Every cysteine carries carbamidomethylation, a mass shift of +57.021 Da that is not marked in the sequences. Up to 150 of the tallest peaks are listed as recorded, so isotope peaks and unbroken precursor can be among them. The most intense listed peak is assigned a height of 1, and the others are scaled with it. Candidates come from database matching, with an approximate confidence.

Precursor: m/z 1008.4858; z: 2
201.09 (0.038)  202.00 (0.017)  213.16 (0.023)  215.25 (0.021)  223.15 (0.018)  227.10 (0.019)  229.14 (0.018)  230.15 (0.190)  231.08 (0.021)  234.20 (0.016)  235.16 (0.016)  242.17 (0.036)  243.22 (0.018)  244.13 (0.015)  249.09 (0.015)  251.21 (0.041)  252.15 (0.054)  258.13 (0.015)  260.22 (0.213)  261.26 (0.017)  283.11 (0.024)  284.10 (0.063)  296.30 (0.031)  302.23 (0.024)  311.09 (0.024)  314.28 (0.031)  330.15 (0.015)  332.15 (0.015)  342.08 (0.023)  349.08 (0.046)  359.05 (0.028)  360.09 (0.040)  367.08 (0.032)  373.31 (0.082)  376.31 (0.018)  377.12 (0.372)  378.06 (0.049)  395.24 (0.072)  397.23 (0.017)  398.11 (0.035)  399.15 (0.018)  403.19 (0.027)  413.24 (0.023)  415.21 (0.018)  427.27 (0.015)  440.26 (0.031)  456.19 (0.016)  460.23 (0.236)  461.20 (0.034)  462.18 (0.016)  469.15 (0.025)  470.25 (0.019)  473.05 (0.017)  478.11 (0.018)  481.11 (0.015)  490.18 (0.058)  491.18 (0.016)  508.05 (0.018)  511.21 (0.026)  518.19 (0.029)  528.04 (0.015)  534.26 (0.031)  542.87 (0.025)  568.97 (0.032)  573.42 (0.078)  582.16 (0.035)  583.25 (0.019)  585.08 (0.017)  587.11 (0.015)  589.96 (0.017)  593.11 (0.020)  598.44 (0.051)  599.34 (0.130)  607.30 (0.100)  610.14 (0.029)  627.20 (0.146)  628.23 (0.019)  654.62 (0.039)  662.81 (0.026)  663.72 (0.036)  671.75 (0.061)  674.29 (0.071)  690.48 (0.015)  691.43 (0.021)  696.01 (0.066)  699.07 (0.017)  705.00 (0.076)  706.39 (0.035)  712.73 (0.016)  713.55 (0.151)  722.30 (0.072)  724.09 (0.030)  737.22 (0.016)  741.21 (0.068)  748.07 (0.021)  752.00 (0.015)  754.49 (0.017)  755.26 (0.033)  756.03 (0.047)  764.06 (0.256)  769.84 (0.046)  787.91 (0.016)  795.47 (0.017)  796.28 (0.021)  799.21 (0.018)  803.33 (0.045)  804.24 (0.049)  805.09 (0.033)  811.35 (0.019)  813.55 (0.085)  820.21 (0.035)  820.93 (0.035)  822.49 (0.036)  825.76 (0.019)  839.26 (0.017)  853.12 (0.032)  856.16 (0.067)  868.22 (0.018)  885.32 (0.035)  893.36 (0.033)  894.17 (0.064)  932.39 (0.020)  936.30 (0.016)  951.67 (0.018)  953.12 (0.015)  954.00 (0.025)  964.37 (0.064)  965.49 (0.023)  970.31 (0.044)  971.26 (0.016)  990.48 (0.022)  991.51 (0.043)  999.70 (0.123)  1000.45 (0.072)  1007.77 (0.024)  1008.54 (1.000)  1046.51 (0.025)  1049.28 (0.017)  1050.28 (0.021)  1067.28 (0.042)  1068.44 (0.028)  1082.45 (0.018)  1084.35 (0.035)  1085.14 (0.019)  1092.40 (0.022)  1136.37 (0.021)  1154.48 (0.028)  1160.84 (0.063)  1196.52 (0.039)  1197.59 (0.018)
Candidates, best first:
- NDFLHNDNNEETISLIK, 99%
Elemental formula: C86H134N24O32 | Calculated monoisotopic mass: 2014.9596 Da | Precursor mass error: -1.3 ppm | Bonds covered: 14 of 16 | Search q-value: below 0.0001 | Species: Bacillus subtilis
Fragment annotation: 260.22 [y2] | 373.31 [y3] | 460.23 [y4] | 573.42 [y5] | 674.29 [y6] | 803.33 [y7] | 932.39 [y8] | 1046.51 [y9] | 764.06 [y13++] | 894.17 [y15++] | 230.15 [b2] | 377.12 [b3] | 490.18 [b4] | 627.20 [b5] | 741.21 [b6] | 856.16 [b7] | 970.31 [b8] | 1084.35 [b9] | 242.17 [y2-H2O] | 359.05 [b3-H2O] | 360.09 [b3-NH3] | 610.14 [b5-NH3] | 839.26 [b7-NH3] | 1067.28 [b9-NH3] | 349.08 [a3] | 599.34 [a5] | 999.70 [precursor-H2O++] | 378.06 [b3 isotope] | 461.20 [y4 isotope] | 491.18 [b4 isotope] | 628.23 [b5 isotope] | 971.26 [b8 isotope] | 1068.44 [b9-NH3 isotope]

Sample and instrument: The sample under study is from Bacillus subtilis subsp. subtilis NCIB 3610 = ATCC 6051 = DSM 10. The sample: strain: NCIB 3610; material: pellicle biofilm cells; time: 28 h. Peptides were generated by digestion with trypsin. Fragmentation by HCD. Expect fragment mass errors of up to 0.5 m/z.